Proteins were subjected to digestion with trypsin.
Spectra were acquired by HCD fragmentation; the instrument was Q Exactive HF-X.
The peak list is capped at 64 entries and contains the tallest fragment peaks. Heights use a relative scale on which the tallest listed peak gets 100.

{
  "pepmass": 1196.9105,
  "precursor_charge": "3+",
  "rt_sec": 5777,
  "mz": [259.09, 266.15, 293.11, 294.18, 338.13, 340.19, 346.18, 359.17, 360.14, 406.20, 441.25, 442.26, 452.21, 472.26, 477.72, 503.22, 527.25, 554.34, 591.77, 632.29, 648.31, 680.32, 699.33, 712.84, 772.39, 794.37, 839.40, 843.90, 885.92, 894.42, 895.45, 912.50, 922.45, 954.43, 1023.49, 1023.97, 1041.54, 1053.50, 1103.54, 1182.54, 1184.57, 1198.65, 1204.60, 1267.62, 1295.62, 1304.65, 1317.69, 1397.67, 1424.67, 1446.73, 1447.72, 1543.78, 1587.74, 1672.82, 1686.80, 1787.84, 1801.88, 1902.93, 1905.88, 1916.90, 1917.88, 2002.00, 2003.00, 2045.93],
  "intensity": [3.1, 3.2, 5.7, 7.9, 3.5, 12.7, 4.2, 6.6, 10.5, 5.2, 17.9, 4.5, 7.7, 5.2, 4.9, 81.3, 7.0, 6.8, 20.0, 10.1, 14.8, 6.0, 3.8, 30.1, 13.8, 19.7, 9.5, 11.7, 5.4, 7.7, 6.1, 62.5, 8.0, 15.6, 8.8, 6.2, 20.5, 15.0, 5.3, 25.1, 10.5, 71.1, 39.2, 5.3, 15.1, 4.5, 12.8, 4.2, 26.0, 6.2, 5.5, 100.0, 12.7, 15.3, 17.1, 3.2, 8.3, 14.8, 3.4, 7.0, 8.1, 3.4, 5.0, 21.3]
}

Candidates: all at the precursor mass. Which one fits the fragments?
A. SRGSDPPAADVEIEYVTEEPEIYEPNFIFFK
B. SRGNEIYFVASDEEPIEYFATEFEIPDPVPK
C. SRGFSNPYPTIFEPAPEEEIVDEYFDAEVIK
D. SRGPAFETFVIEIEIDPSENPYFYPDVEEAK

SRGSDPPAADVEIEYVTEEPEIYEPNFIFFK, choice A.

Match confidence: near certain
Annotated peaks: internal EE 259.09, internal PPA 266.15, internal EY 293.11, y2 294.18, internal PEI 340.19, internal PNF 359.17, internal TEE 360.14, internal IEY 406.20, y3 441.25, internal PPAAD 452.21, internal PNFI 472.26, b10++ 477.72, b5 503.22, b11++ 527.25, y4 554.34, b12++ 591.77, internal PEIYE 632.29, b13++ 648.31, b14++ 712.84, y12++ 772.39, b15++ 794.37, b9 839.40, b16++ 843.90, b17++ 894.42, y7 912.50, b10 954.43, y8 1041.54, b11 1053.50, b12 1182.54, y9 1204.60, a13 1267.62, b13 1295.62, y10 1317.69, b14 1424.67, y11 1446.73, y12 1543.78, b15 1587.74, y13 1672.82, b16 1686.80, b17 1787.84, y14 1801.88, y15 1902.93, b18 1916.90, y16 2002.00, y16 isotope 2003.00, b19 2045.93